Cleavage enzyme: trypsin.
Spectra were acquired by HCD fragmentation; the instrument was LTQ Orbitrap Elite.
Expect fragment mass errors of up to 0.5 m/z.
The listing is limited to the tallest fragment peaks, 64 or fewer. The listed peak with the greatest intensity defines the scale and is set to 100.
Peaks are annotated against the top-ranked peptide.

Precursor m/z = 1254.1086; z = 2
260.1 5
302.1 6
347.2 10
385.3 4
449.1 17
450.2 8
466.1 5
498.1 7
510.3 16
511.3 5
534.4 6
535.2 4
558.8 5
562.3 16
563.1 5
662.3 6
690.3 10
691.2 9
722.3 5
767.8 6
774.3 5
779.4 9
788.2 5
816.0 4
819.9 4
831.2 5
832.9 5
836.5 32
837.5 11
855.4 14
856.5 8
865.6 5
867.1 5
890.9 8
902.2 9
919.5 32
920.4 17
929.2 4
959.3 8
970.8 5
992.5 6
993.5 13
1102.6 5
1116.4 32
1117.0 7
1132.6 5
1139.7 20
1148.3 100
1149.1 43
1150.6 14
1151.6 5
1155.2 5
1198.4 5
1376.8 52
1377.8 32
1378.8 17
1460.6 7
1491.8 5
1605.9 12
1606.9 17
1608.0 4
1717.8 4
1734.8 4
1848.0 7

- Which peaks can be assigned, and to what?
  {"260.1": "y2 +IK", "347.2": "y3 +S", "510.3": "y4 +Y", "722.3": "y6 +PD", "779.4": "y7 +G", "836.5": "y8 +G", "992.5": "y10 +GV", "1150.6": "y12 +GT", "1376.8": "y14 +PE", "1491.8": "y15 +D", "1605.9": "y17 +GG", "1148.3": "y23++", "774.3": "b7", "1132.6": "y12-H2O", "511.3": "y4 iso1", "837.5": "y8 iso1", "1151.6": "y12 iso1", "1377.8": "y14 iso1"}

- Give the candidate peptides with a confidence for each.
  VIPGFM[Oxidation]IQGGDPEGTGVGGPDYSIK
How sure: 99%

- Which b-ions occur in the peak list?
  b7.